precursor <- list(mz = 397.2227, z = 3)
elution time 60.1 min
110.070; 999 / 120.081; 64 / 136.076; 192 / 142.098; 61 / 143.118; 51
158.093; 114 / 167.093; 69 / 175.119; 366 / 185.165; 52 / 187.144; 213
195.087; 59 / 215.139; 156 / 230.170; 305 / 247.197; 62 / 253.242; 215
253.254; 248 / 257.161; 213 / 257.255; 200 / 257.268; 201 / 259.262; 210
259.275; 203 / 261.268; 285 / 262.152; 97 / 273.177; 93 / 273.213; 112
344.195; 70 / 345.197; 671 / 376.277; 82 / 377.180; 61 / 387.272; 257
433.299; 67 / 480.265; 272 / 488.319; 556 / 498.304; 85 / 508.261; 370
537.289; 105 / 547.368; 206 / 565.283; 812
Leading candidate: (+229.16)-DYGHTIVR
P(correct): 98%
Chemical formula: C50[13C]4H85N14[15N]O15 | Calculated mass: 1188.6454 Da | Share of listed intensity explained: 68% | Cleavages seen: 6 of 7 | Protein: Leucine-rich repeat-containing protein 59 (MGAL_10B014309, A0A8B6ELV7) | Protein's organism: Mytilus galloprovincialis | Precursor neutral mass: 1188.646 Da | Residues the ladder does not order: I6-V7
Interpreted peaks: 110.070 -> immonium H; 136.076 -> immonium Y; 158.093 -> y1-17; 167.093 -> internal-GH-28; 175.119 -> y1; 187.144 -> internal-TI-28; 195.087 -> internal-GH; 215.139 -> internal-TI; 230.170 -> intact tag; 257.161 -> y2-17; 345.197 -> b1; 387.272 -> y3; 480.265 -> a2; 488.319 -> y4; 508.261 -> b2; 537.289 -> a3; 565.283 -> b3

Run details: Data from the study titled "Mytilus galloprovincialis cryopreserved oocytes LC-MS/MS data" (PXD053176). The biological source of the sample is Mytilus galloprovincialis. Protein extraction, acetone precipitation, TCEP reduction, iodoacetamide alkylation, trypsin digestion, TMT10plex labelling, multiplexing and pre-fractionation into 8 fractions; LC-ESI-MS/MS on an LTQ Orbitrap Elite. Experimental condition: material: oocytes; multiplexed conditions: seawater control, DMSO 1.5 M, ethylene glycol 1.5 M, each cryoprotectant with flash freezing or monitored slow freezing; fraction: 2. Proteins were digested with trypsin. The instrument was LTQ Orbitrap Elite.